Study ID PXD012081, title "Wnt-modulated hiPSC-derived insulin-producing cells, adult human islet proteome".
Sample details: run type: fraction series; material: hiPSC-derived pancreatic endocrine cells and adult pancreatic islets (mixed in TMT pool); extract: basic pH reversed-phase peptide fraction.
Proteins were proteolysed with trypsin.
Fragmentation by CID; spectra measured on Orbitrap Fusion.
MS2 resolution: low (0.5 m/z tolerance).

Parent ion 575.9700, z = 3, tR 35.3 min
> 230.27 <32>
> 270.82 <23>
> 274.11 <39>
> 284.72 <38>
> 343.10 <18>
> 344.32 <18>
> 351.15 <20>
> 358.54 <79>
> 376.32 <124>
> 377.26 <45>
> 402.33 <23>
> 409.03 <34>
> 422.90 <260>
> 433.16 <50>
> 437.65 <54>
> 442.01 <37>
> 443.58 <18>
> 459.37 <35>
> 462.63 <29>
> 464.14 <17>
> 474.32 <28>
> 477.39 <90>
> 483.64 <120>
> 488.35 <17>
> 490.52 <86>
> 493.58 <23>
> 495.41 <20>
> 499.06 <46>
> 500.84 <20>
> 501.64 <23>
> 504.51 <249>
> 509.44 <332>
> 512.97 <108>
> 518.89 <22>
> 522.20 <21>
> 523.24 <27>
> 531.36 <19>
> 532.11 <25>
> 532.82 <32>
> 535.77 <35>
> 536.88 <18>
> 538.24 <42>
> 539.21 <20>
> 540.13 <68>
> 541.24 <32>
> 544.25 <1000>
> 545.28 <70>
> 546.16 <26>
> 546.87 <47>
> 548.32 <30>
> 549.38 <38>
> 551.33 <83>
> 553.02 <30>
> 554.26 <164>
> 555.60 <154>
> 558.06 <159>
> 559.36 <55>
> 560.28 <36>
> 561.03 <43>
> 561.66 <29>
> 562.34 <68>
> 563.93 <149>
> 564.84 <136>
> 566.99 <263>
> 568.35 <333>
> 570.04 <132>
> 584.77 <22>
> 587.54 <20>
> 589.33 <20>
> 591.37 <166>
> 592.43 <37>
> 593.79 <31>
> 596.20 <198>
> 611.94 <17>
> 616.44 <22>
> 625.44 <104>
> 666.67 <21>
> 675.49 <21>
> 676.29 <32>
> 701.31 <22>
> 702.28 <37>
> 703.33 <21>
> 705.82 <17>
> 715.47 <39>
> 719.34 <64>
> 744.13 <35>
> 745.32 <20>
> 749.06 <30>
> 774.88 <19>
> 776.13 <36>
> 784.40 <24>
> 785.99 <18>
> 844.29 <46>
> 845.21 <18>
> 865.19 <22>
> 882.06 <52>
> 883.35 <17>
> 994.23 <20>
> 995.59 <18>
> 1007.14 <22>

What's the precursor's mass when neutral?
(m/z − 1.00728) × 3 = 1724.888 Da.

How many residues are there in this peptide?
Peptide length = 10 residues.

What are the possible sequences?
(tmt)-NSHFEYQNTK(tmt)
How sure: secure, 99%

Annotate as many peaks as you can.
376.32 = y1; 377.26 = y1 iso1; 422.90 = b5²⁺; 477.39 = y2; 504.51 = b6²⁺; 551.33 = b3-NH3; 568.35 = b3 or b7²⁺; 570.04 = prec-H2O³⁺; 591.37 = y3; 592.43 = y3 iso1; 625.44 = b8²⁺; 715.47 = b4

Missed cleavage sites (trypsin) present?
Missed sites: 0.

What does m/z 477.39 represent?
m/z 477.39 represents y2, namely the last 2 residues (TK), charge 1+.

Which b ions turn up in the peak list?
b4, b5, b6 and b8.